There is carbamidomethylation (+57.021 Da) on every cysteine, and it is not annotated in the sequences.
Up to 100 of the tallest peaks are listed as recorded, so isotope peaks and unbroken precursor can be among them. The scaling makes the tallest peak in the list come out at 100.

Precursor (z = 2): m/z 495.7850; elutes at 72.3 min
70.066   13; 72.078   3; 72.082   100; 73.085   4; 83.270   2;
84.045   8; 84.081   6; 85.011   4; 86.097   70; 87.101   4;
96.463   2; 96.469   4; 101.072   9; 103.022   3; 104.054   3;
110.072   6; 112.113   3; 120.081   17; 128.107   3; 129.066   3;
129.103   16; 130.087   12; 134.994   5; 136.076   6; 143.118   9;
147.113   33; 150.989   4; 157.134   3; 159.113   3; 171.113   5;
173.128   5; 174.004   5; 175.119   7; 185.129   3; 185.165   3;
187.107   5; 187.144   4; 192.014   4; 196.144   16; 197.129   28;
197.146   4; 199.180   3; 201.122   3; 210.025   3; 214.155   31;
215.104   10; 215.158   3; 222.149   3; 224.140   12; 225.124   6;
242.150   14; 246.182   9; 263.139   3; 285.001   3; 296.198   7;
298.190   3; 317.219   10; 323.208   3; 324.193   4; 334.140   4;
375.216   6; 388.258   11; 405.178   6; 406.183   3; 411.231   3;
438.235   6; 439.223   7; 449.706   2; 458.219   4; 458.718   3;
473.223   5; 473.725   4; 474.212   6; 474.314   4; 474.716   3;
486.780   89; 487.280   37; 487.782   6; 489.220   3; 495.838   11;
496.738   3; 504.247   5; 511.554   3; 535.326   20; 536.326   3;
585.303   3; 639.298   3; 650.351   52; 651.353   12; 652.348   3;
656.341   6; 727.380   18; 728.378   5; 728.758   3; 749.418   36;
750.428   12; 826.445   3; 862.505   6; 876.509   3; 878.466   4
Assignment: QLVDFAAVK, very high
Modifications: none
Molecular formula: C46H75N11O13
Calculated monoisotopic mass: 989.5546 Da
Matched intensity: 74%
Cleavages seen: 8 of 8
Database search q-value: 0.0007
Species: Pristionchus pacificus
Residues whose order the peaks leave open: none
Fragment assignments:
72.082 imm V
73.085 imm V iso1
84.045 imm Q-NH3
84.081 imm K-NH3
86.097 imm L/I
87.101 imm L/I iso1
101.072 a1
120.081 imm F
129.103 y1-H2O
130.087 y1-NH3
143.118 int. AV-CO
147.113 y1
171.113 int. AV
187.107 int. VD-CO
214.155 a2
215.104 int. VD
215.158 a2 iso1
224.140 b2-H2O
225.124 b2-NH3
242.150 b2
246.182 y2
317.219 y3
323.208 b3-H2O
324.193 b3-NH3
334.140 int. DFA
375.216 y7++
388.258 y4
405.178 int. DFAA
406.183 int. DFAA iso1
438.235 b4-H2O
439.223 b4-NH3
486.780 precursor-H2O++
487.280 precursor-H2O++ iso1
487.782 precursor-H2O++ iso2
535.326 y5
536.326 y5 iso1
585.303 b5-H2O
650.351 y6
651.353 y6 iso1
656.341 b6-H2O
727.380 b7-H2O
728.378 b7-H2O iso1
749.418 y7
826.445 b8-H2O
862.505 y8

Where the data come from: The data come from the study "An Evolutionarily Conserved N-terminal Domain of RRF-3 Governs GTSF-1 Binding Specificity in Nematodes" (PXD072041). Species listed for the study: Caenorhabditis briggsae and Pristionchus pacificus. Experimental condition: material: whole animals (gravid adults); genotype: wild type; treatment: IgG control (rabbit IgG); time: adult; extract: immunoprecipitation. Digest: trypsin. How were the spectra acquired? On Q Exactive Plus, using HCD.